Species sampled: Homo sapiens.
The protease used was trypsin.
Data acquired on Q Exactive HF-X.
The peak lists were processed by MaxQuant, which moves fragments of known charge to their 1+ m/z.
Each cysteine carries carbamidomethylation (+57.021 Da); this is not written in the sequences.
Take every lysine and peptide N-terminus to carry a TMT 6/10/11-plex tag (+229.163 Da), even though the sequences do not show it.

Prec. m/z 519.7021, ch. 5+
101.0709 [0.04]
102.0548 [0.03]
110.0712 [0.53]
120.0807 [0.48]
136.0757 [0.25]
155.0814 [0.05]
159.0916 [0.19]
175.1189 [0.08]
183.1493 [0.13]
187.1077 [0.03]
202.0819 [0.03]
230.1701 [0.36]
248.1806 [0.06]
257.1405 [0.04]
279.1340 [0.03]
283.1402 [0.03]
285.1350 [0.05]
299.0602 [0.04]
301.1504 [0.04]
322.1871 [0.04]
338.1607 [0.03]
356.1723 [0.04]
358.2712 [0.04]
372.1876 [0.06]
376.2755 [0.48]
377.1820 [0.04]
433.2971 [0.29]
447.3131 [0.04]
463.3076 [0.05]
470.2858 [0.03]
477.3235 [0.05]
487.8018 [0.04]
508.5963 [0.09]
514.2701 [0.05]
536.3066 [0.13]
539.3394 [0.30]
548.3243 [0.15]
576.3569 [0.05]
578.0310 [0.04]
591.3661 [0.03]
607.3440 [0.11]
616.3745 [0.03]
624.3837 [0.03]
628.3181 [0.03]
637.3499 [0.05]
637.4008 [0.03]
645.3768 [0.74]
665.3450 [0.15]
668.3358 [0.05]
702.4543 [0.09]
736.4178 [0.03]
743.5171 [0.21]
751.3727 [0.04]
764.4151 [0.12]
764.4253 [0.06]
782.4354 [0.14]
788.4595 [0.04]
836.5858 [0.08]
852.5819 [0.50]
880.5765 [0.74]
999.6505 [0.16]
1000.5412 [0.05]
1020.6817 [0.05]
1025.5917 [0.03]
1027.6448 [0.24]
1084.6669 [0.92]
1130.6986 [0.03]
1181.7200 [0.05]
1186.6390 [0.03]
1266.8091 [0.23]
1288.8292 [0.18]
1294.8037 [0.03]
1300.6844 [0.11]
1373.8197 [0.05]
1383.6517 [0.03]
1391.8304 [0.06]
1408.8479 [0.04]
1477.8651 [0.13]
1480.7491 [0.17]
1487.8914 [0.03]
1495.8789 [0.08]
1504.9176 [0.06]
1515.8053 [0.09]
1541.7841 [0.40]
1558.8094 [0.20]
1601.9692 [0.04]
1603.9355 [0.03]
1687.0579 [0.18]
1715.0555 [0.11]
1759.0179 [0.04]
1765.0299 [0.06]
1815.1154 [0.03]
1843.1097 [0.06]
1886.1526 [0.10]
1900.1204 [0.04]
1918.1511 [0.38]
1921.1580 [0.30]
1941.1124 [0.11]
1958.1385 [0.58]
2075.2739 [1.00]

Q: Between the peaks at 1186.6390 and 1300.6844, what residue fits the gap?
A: The gap is 114.0454, which matches asparagine (N), residue mass 114.0429.

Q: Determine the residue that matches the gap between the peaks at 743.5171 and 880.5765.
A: A residue mass of 137.0589, that of histidine (H), matches the observed gap of 137.0594.

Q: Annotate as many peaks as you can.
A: 110.07 -> immonium H | 120.08 -> immonium F | 230.17 -> tag ion | 283.14 -> int(NSV-H2O) | 301.15 -> int(NSV) | 356.17 -> int(AFH) | 372.19 -> int(NSVA) | 376.28 -> y1 | 433.30 -> y2 | 470.29 -> b9³⁺ | 548.32 -> y3 | 591.37 -> b7²⁺ | 645.38 -> y4 | 743.52 -> b3 | 764.43 -> y5-H2O | 782.44 -> y5 | 852.58 -> a4 | 880.58 -> b4 | 999.65 -> a5 | 1000.54 -> y7 | 1027.64 -> b5 | 1084.67 -> b6 | 1181.72 -> b7 | 1186.64 -> y9 | 1266.81 -> a8 | 1294.80 -> b8 | 1300.68 -> y10 | 1391.83 -> b9-NH3 | 1408.85 -> b9 | 1477.87 -> b10-H2O | 1495.88 -> b10

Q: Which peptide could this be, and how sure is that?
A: VKGHFGPINSVAFHPDGK
Chance of being right: 0.99
Alternative assignments: none close

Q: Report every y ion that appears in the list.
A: y1, y2, y3, y4, y5, y7, y9 and y10.

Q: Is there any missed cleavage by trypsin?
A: The chain stayed uncut after K2, which makes 1.

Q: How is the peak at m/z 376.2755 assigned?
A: The m/z 376.2755 peak is y1, meaning the last residue (K), charge 1+.